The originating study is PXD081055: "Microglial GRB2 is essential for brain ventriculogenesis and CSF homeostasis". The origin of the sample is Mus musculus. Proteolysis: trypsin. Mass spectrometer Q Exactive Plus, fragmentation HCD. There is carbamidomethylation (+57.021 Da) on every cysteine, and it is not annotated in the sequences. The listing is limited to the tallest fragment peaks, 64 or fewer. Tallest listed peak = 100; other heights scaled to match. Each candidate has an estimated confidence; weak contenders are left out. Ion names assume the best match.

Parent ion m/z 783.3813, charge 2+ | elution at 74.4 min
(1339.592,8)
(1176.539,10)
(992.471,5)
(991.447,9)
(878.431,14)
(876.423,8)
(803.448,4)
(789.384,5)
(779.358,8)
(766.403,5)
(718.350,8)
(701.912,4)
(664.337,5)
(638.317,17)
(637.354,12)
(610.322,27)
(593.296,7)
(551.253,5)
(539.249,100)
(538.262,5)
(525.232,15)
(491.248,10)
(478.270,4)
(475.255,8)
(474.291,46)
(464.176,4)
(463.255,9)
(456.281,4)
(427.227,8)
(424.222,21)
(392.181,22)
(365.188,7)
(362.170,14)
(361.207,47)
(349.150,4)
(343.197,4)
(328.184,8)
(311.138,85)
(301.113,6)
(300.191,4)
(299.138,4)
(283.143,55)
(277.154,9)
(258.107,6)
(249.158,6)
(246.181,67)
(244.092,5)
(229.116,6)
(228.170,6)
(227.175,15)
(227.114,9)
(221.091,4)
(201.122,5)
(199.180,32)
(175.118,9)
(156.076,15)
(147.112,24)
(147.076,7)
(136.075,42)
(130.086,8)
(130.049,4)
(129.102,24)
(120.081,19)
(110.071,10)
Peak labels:
  156.076 y1
  227.114 y2
  427.227 y4
  718.350 y6
  789.384 y7
  876.423 y8
  991.447 y9
  1176.539 y11
  1339.592 y12
  227.175 b2
  538.262 y5-NH3
  551.253 y10-H2O++
  199.180 a2
  110.071 imm. H
  136.075 imm. Y
Top hit: LIYGQDSAYQSIAH
Probability correct: 98%
Competing matches: none found
Precursor mass error: -2.6 ppm; Matched intensity: 19%; Bond coverage: 9 of 13; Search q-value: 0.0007; Protein match: Emerin (Emd, O08579); Protein's organism: Mus musculus; Precursor neutral mass: 1564.748 Da; Peptide ends: one end was not made by the enzyme; Residues the ladder does not order: G4-Q5, Y9-Q10, S11-I12